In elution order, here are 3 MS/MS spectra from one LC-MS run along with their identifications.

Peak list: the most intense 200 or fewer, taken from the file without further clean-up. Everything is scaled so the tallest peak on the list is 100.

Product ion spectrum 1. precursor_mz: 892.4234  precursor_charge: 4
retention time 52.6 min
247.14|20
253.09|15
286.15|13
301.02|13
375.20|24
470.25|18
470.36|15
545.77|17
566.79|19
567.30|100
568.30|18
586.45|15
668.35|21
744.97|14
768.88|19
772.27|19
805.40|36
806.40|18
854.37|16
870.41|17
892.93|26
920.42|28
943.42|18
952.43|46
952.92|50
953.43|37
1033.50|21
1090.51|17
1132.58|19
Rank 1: FVQALQHEHLTC[Carbamidomethyl]AKPGC[Carbamidomethyl]GGPMDVIDHTPHSAR
Conf.: 90%
Error: -3.4 ppm
Intensity explained: 72%
Species: Nitrospira moscoviensis
Fragment annotation: 247.14 b2+ | 253.09 DH internal | 375.20 b3+ | 470.25 y4+ | 545.77 b9++ | 566.79 y10++ | 567.30 y5+ | 568.30 y5+ 13C | 668.35 y6+ | 805.40 y7+ | 920.42 y8+ | 943.42 y18-H2O++ | 952.43 y18++ | 952.92 y18++ 13C | 953.43 y18++ 13C2 | 1033.50 y9+ | 1132.58 y10+

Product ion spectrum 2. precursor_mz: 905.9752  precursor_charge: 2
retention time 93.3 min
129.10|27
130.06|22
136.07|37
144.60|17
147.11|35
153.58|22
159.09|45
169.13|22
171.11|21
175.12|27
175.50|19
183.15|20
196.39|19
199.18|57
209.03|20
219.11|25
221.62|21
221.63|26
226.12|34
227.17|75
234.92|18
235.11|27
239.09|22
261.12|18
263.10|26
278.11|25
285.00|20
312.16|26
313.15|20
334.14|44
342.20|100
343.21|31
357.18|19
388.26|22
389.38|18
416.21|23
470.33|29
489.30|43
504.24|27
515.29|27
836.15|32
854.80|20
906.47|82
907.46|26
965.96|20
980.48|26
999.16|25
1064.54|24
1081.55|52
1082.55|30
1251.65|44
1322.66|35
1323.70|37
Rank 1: LLDFAGITSEQFTAAVK
Conf.: 90%
Error: -8.5 ppm
Intensity explained: 38%
Species: Nitrospira moscoviensis
Fragment annotation: 129.10 y1-H2O+ | 147.11 y1+ | 199.18 a2+ | 227.17 b2+ | 334.14 DFA internal | 342.20 b3+ | 343.21 b3+ 13C | 388.26 y4+ | 489.30 y5+ | 980.48 y9+ | 1081.55 y10+ | 1082.55 y10+ 13C | 1251.65 y12+ | 1322.66 b12+

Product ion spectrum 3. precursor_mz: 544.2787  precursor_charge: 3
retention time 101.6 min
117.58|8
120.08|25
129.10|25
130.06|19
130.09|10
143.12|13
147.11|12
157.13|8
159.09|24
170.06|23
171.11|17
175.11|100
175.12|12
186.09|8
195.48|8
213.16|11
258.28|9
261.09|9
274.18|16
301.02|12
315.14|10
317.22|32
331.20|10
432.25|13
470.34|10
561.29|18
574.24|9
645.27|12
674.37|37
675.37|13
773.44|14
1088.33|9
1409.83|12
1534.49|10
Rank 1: AGMWQAAAAVLEDGLK
Conf.: 99%
Error: -2.6 ppm
Intensity explained: 38%
Species: Nitrospira moscoviensis
Fragment annotation: 129.10 y1-H2O+ | 130.09 y1-NH3+ | 147.11 y1+ | 159.09 W immonium | 317.22 y3+ | 432.25 y4+ | 561.29 y5+ | 574.24 b5+ | 645.27 b6+ | 674.37 y6+ | 675.37 y6+ 13C | 773.44 y7+

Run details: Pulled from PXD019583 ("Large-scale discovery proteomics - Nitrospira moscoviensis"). Species sampled: Nitrospira moscoviensis. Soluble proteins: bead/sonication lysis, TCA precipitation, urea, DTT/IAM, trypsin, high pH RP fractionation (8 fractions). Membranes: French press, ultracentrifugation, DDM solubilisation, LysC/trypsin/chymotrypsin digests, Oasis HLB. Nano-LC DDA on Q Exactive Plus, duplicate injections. Conditions of this sample: run type: fraction series; strain: M-1; genome: NZ_CP011801.1; material: cells; medium: NOB mineral salts medium with nitrite; setting: membrane bioreactor, steady state; extract: soluble protein fraction, high pH reversed-phase fractionated; fraction: high pH fraction 7. Peptides were generated by digestion with trypsin.